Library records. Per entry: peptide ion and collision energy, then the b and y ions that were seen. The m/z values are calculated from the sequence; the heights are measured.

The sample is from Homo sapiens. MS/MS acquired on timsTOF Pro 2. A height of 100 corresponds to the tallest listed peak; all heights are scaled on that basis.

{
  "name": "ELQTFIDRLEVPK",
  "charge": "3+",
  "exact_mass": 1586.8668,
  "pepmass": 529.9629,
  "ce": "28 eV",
  "mzs": [673.377, 609.348, 729.919, 558.824, 485.290, 502.264, 244.166, 428.748, 741.462, 585.361, 856.489, 1116.641, 558.806, 371.193, 1217.689, 969.573, 1003.521],
  "intensities": [100, 98, 76, 63, 50, 40, 38, 33, 30, 27, 23, 21, 20, 19, 16, 10, 9],
  "assignment": ["y11++", "y10++", "y12++", "y9++", "y8++", "b8++", "y2", "y7++", "y6", "y5", "y7", "y9", "b9++", "b3", "y10", "y8", "b8"]
}

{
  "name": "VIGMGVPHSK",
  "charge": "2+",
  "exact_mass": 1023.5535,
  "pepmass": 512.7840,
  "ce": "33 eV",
  "mzs": [468.257, 812.408, 624.346, 270.181, 755.387, 567.325, 234.145, 371.204, 458.243, 925.492, 213.160],
  "intensities": [100, 67, 66, 57, 40, 36, 36, 32, 32, 25, 20],
  "assignment": ["y4", "y8", "y6", "b3", "y7", "y5", "y2", "y3", "b5", "y9", "b2"]
}

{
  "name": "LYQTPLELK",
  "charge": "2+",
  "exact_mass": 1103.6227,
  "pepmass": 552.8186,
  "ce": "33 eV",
  "mzs": [700.424, 599.376, 277.155, 502.324, 260.197, 389.239, 828.483, 991.546, 405.213],
  "intensities": [100, 78, 46, 44, 40, 36, 29, 26, 6],
  "assignment": ["y6", "y5", "b2", "y4", "y2", "y3", "y7", "y8", "b3"]
}

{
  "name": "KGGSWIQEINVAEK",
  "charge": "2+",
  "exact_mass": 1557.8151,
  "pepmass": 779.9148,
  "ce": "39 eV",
  "mzs": [276.155, 446.261, 930.489, 673.388, 1113.569, 560.304, 886.442, 1316.684, 1283.674, 1412.717, 1212.637, 629.341, 999.526, 802.430],
  "intensities": [100, 90, 88, 77, 68, 66, 54, 53, 47, 47, 40, 39, 37, 10],
  "assignment": ["y2", "y4", "y8", "y6", "b10", "y5", "b8", "y11", "b12", "b13", "b11", "b6", "b9", "y7"]
}

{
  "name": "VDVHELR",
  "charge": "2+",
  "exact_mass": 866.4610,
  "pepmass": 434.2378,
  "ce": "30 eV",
  "mzs": [417.246, 554.305, 768.400, 215.103, 580.273],
  "intensities": [100, 55, 54, 44, 24],
  "assignment": ["y3", "y4", "y6", "b2", "b5"]
}

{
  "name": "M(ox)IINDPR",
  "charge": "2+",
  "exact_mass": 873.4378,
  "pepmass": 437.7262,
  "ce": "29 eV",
  "mzs": [501.242, 488.254, 272.172, 614.326, 727.410],
  "intensities": [100, 88, 74, 62, 43],
  "assignment": ["y4", "b4", "y2", "y5", "y6"]
}

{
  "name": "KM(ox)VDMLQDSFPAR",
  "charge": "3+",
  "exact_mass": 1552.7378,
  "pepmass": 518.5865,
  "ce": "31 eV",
  "mzs": [692.336, 367.682, 532.741, 490.233, 343.209, 490.277, 577.309, 621.273, 820.395, 977.443, 734.358, 1064.475],
  "intensities": [100, 63, 45, 42, 39, 34, 33, 32, 30, 24, 16, 5],
  "assignment": ["y6", "b6++", "b9++", "b4", "y3", "y4", "y5", "b5", "y7", "b8", "b6", "b9"]
}

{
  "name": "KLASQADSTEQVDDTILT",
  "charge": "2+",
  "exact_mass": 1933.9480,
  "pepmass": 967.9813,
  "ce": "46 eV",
  "mzs": [714.378, 1033.505, 801.410, 1031.500, 677.335, 1258.627, 902.458, 1488.681, 1159.559, 599.351],
  "intensities": [100, 74, 72, 62, 58, 54, 45, 44, 40, 24],
  "assignment": ["b7", "y9", "b8", "b10", "y6", "b12", "b9", "b14", "b11", "b6"]
}

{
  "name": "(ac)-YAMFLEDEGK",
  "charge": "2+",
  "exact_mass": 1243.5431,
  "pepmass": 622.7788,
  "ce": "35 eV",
  "mzs": [448.204, 555.227, 668.311, 577.246, 968.439, 277.118, 1098.445, 690.330],
  "intensities": [100, 93, 89, 66, 38, 36, 34, 31],
  "assignment": ["y4", "b4", "b5", "y5", "y8", "b2", "b9", "y6"]
}

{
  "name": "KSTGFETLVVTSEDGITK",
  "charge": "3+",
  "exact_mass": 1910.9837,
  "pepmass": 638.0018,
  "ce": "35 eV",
  "mzs": [749.368, 850.415, 751.362, 864.446, 963.515, 949.484, 418.266, 325.661, 425.711, 582.319, 521.272, 581.322, 432.727, 650.314, 662.336, 533.293, 1048.552, 1062.583, 1391.726],
  "intensities": [100, 84, 57, 51, 51, 47, 37, 34, 28, 28, 22, 22, 19, 19, 16, 14, 13, 4, 4],
  "assignment": ["y7", "y8", "b7", "b8", "b9", "y9", "y4", "b6++", "y8++", "b11++", "b5", "y11++", "b8++", "b6", "y6", "y5", "y10", "b10", "y13"]
}

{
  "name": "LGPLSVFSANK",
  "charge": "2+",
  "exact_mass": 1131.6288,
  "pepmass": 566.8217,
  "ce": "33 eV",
  "mzs": [419.225, 566.293, 665.362, 752.394, 1019.552, 865.478, 268.166, 332.193, 962.531, 468.282, 567.350],
  "intensities": [100, 93, 93, 90, 72, 67, 54, 50, 46, 42, 32],
  "assignment": ["y4", "y5", "y6", "y7", "y10", "y8", "b3", "y3", "y9", "b5", "b6"]
}